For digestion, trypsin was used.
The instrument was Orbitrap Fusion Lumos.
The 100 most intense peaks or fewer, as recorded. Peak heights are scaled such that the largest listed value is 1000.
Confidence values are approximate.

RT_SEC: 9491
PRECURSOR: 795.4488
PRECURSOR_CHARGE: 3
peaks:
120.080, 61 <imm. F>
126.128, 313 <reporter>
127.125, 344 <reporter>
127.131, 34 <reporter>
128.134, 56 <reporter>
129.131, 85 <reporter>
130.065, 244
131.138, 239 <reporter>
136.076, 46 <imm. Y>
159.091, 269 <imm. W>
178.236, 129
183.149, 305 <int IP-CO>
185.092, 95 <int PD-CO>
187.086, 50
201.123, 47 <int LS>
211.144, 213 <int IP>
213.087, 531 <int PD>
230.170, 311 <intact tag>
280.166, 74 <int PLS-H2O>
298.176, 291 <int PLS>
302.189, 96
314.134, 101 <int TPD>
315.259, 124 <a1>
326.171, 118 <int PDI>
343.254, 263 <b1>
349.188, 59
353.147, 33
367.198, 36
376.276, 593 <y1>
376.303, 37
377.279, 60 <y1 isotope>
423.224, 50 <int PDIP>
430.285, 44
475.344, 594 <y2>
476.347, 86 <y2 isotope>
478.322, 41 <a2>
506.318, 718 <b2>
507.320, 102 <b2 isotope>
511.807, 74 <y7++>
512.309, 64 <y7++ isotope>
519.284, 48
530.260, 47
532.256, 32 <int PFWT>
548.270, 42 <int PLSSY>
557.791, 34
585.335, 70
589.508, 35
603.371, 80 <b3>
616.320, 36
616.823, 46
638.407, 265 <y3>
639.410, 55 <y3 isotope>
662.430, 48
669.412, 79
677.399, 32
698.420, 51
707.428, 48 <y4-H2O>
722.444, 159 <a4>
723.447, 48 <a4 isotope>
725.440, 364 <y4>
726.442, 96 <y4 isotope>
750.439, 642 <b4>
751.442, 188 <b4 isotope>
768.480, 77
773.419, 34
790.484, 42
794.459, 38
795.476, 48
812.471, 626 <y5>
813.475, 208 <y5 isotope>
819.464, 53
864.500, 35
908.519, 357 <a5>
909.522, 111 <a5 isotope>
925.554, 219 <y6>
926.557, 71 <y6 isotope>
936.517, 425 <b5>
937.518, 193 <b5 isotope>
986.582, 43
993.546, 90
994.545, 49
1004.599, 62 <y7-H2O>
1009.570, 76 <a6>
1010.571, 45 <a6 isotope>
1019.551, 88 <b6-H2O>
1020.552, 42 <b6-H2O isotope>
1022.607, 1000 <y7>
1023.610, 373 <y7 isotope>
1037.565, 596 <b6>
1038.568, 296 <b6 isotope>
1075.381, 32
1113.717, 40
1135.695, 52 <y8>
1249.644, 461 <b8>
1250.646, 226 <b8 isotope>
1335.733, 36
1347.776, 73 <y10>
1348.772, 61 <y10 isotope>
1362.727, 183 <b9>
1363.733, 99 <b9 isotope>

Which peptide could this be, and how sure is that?
  (+229.16)-IYPFWTPDIPLSSYVK(+229.16), confident

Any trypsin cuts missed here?
Zero.

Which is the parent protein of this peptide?
Tetratricopeptide repeat protein 38 (TTC38, A0ABI8A2Z4), residues 142 to 157.